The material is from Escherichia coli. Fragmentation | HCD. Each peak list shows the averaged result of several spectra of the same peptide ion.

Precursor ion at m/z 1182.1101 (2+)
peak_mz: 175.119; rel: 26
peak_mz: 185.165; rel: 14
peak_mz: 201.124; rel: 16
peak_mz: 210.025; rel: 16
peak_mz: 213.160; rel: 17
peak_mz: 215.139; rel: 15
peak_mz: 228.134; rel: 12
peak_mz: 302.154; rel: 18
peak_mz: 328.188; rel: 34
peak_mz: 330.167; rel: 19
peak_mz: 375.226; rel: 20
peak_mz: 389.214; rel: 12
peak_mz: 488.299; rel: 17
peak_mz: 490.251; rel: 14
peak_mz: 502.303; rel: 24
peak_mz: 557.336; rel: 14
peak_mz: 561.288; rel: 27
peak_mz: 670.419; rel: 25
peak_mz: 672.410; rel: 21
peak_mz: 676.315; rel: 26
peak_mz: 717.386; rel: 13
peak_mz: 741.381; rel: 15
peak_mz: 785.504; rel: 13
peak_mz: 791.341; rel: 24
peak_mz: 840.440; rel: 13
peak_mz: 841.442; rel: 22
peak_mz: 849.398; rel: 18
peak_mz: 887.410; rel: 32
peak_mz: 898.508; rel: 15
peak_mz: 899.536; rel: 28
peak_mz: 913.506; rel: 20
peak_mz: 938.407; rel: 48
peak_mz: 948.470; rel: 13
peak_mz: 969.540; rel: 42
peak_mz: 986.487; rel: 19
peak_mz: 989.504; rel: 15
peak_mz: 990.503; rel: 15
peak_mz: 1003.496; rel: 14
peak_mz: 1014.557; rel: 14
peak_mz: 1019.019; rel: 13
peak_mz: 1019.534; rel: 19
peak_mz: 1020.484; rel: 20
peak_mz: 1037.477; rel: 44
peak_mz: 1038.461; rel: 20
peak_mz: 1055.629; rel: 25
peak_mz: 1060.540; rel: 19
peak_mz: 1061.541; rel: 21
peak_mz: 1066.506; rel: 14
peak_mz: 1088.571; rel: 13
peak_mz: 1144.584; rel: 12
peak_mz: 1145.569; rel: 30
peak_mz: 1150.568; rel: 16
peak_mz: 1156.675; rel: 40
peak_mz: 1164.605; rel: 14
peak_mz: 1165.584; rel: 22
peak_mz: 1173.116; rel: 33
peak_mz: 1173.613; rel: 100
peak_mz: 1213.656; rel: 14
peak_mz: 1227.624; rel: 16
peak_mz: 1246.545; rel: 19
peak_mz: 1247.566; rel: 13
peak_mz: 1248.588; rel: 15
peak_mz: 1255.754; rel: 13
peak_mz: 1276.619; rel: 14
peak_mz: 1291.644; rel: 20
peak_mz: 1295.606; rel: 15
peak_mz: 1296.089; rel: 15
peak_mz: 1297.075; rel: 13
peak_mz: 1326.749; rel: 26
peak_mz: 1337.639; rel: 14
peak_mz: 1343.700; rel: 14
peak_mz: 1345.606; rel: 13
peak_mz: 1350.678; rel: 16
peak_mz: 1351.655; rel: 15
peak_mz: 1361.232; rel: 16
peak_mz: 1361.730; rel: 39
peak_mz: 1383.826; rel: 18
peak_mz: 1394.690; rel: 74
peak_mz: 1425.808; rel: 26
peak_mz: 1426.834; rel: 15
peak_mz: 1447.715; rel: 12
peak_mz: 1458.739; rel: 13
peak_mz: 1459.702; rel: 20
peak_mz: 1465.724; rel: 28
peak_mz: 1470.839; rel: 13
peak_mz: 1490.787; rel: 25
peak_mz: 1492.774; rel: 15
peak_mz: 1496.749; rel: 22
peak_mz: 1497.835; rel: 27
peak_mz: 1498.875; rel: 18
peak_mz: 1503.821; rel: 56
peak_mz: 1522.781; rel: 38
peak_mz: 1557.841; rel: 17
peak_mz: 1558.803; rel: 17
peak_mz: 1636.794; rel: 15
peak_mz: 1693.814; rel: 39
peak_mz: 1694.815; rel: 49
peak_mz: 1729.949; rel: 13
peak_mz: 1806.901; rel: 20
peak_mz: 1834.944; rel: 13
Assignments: 228.134 -> internal LGG; 330.167 -> internal SLE; 375.226 -> y3; 490.251 -> y4; 557.336 -> b5; 561.288 -> y5; 670.419 -> b6; 676.315 -> y6; 791.341 -> y7; 898.508 -> b9; 938.407 -> y8; 969.540 -> b10; 986.487 -> b19-NH3²⁺; 1037.477 -> y9; 1150.568 -> y10; 1173.116 -> precursor-H2O²⁺; 1173.613 -> precursor-NH3²⁺; 1213.656 -> b12; 1326.749 -> b13; 1394.690 -> y12; 1425.808 -> b14; 1426.834 -> b14 M+1; 1447.715 -> y13-H2O; 1465.724 -> y13; 1636.794 -> y15; 1693.814 -> y16; 1694.815 -> y16 M+1; 1806.901 -> y17
Putative IDs:
  KVSLELGGNAPFIVFDDADLDK | near certain
Modifications: none
Protein match: Succinate-semialdehyde dehydrogenase [NADP(+)] GabD (gabD, P25526)